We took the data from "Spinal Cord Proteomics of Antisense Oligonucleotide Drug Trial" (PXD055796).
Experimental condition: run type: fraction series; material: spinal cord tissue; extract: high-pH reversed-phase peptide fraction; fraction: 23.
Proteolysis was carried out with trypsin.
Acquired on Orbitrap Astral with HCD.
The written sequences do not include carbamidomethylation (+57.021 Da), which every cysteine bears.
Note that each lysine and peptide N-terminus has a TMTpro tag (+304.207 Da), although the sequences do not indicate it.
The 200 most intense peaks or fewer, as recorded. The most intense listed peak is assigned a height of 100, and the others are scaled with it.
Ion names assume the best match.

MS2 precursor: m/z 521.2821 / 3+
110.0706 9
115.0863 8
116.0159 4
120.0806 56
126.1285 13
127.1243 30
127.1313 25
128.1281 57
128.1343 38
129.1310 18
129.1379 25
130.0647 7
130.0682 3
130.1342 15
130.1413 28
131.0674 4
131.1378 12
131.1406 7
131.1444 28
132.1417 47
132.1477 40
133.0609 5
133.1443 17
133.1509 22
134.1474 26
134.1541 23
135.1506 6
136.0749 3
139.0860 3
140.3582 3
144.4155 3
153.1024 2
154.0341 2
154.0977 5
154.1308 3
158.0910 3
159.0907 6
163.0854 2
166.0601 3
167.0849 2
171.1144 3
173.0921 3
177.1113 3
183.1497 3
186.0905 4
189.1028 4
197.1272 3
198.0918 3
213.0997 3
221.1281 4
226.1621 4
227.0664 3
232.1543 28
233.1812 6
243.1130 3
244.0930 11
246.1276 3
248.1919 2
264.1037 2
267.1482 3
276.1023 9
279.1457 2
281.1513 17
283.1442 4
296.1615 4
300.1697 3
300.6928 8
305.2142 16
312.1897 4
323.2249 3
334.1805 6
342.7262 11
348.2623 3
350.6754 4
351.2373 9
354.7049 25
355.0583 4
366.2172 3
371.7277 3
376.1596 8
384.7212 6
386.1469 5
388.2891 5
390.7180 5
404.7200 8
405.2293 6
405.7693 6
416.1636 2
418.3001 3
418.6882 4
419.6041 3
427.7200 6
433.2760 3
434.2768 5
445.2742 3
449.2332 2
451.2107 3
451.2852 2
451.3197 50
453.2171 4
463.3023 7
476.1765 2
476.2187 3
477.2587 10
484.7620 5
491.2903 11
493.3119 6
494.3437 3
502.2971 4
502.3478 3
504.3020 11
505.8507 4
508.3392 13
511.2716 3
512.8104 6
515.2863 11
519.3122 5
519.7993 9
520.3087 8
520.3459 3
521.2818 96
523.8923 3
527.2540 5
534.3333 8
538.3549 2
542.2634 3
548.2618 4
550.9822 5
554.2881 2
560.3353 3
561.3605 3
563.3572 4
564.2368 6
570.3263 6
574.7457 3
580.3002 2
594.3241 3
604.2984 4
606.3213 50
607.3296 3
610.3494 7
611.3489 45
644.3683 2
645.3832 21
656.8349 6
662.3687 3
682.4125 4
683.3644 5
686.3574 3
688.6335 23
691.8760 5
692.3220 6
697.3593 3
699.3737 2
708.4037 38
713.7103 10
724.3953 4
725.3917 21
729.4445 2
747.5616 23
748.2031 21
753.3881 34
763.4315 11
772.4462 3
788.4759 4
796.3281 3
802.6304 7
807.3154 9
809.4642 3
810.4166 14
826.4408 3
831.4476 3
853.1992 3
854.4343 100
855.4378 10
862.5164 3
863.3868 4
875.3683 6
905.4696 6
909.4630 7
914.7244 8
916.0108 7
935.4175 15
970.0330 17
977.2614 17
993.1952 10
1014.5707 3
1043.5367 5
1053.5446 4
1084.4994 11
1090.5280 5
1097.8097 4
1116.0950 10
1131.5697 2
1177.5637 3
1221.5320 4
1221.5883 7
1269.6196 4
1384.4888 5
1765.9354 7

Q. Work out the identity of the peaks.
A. 854.4343 -> b4, 521.2818 -> precursor(3+), 128.1281 -> tag reporter, 120.0806 -> Imm-F, 451.3197 -> y1, 606.3213 -> b2, 132.1417 -> tag reporter, 611.3489 -> y2, 132.1477 -> tag reporter, 708.4037 -> y3, 128.1343 -> tag reporter, 753.3881 -> b3, 127.1243 -> tag reporter, 130.1413 -> tag reporter, 131.1444 -> tag reporter, 134.1474 -> tag reporter, 129.1379 -> tag reporter, 354.7049 -> y3(2+), 127.1313 -> tag reporter, 134.1541 -> tag reporter, 133.1509 -> tag reporter, 725.3917 -> a3, 129.1310 -> tag reporter, 133.1443 -> tag reporter, 305.2142 -> tag ion, 130.1342 -> tag reporter, 126.1285 -> tag reporter, 131.1378 -> tag reporter, 491.2903 -> b1, 855.4378 -> b4 13C, 463.3023 -> a1, 131.1406 -> tag reporter, 405.2293 -> y4(2+), 159.0907 -> Imm-W, 135.1506 -> tag reporter, 226.1621 -> y1(2+), 1053.5446 -> y6-18, 594.3241 -> y2-17, 607.3296 -> b2 13C, 826.4408 -> a4

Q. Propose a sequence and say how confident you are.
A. WDFTPCK (0.99)

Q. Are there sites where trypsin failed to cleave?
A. It has none.

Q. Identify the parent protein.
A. V-type proton ATPase catalytic subunit A (ATP6V1A, P38606), residues 133 to 139.